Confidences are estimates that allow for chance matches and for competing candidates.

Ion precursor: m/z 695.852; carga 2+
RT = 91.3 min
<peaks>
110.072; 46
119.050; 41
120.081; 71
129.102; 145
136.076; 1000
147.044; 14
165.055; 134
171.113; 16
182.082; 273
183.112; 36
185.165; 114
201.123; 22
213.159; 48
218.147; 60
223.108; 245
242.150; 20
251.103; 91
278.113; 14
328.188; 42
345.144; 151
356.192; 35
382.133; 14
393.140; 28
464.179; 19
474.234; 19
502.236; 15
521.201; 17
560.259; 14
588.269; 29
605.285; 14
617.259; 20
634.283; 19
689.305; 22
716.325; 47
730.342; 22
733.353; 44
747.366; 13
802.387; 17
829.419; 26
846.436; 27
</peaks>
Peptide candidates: {"VLDYNAGLLSYY": "99%"}
PTMs: none
Explained intensity: 76%
Cleavages seen: 6 of 11
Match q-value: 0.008
Taxon: Homo sapiens
Neutral mass: 1389.689 Da
Order taken from the database: V1-L2, Y4-G7, L9-S10
Fragment assignments:
<peaks>
110.072; 46 none
119.050; 41 none
120.081; 71 none
129.102; 145 none
136.076; 1000 Y immonium
147.044; 14 none
165.055; 134 none
171.113; 16 internal GL
182.082; 273 y1
183.112; 36 internal LS-H2O
185.165; 114 a2
201.123; 22 internal LS
213.159; 48 b2
218.147; 60 none
223.108; 245 internal SY-CO
242.150; 20 internal AGL
251.103; 91 internal SY
278.113; 14 internal YN
328.188; 42 b3
345.144; 151 y2
356.192; 35 internal NAGL
382.133; 14 none
393.140; 28 internal DYN
464.179; 19 internal DYNA
474.234; 19 none
502.236; 15 none
521.201; 17 none
560.259; 14 none
588.269; 29 b5-NH3
605.285; 14 none
617.259; 20 none
634.283; 19 none
689.305; 22 none
716.325; 47 b7-NH3
730.342; 22 none
733.353; 44 b7
747.366; 13 none
802.387; 17 none
829.419; 26 b8-NH3
846.436; 27 b8
</peaks>

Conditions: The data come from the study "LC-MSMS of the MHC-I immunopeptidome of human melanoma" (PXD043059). The sample is from Homo sapiens. Note that the peptides were measured with no protease digestion. What were the spectra measured on? orbitrap.